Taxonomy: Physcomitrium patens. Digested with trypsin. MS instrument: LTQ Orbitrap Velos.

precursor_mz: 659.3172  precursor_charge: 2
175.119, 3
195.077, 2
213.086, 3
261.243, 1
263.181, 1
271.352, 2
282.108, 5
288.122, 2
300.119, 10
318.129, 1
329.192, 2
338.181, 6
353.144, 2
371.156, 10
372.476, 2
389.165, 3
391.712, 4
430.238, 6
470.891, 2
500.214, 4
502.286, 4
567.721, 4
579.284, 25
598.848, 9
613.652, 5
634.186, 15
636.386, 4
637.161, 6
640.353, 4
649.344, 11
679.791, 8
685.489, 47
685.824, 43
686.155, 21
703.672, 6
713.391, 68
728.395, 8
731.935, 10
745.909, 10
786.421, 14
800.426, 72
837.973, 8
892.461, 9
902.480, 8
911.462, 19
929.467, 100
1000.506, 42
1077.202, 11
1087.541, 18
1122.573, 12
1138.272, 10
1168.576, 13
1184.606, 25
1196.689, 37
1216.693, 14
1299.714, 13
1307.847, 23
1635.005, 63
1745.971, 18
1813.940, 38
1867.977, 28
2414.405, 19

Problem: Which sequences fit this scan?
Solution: (+42.01)-STSAESPSVTGPR - confident

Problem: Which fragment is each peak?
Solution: y1 = 175.12, y3 = 329.19, y4 = 430.24, y7 = 713.39, y8 = 800.43, y9 = 929.47, y10 = 1000.51, y11 = 1087.54, b3 = 318.13, b4 = 389.17, y8-H2O 2+ = 391.71, y9-H2O = 911.46, b2-H2O = 213.09, b3-H2O = 300.12, b4-H2O = 371.16